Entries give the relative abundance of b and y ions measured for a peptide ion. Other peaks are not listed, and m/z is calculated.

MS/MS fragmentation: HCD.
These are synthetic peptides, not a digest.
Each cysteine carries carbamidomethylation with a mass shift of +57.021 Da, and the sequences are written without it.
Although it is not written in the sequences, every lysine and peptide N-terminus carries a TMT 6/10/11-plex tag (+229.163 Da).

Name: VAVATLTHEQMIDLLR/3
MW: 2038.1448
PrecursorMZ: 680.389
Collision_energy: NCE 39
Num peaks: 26
175.119 57 y1
288.203 6 y2
329.239 25 b1
400.276 43 b2
401.287 82 y3
499.344 57 b3
511.813 17 b8++
516.314 19 y4
570.381 75 b4
576.335 39 b9++
577.803 47 y9++
628.327 7 y10++
629.398 28 y5
640.364 46 b10++
671.429 100 b5
705.884 12 b11++
760.439 42 y6
784.513 44 b6
819.940 28 b13++
820.445 18 y14++
876.482 6 b14++
885.561 74 b7
888.497 61 y7
1017.540 92 y8
1154.599 38 y9
1255.646 19 y10

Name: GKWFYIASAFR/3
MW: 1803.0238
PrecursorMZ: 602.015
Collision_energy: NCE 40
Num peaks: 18
175.119 100 y1
287.192 3 b1
322.187 3 y2
322.728 8 b2++
393.224 3 y3
415.768 11 b3++
480.257 8 y4
489.302 31 b4++
551.294 16 y5
570.834 46 b5++
627.376 27 b6++
662.895 19 b7++
664.378 13 y6
706.411 18 b8++
759.427 3 y10++
815.463 5 b10++
827.441 14 y7
1160.589 4 y9

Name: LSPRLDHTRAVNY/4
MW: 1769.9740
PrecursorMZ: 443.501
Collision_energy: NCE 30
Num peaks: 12
182.081 16 y1
296.124 2 y2
342.224 3 b4++
343.254 1 b1
350.208 2 b7+++
435.924 9 b9+++
456.279 45 b6++
459.604 10 b10+++
492.626 20 b11+++
524.809 2 b7++
530.641 100 b12+++
723.378 1 y6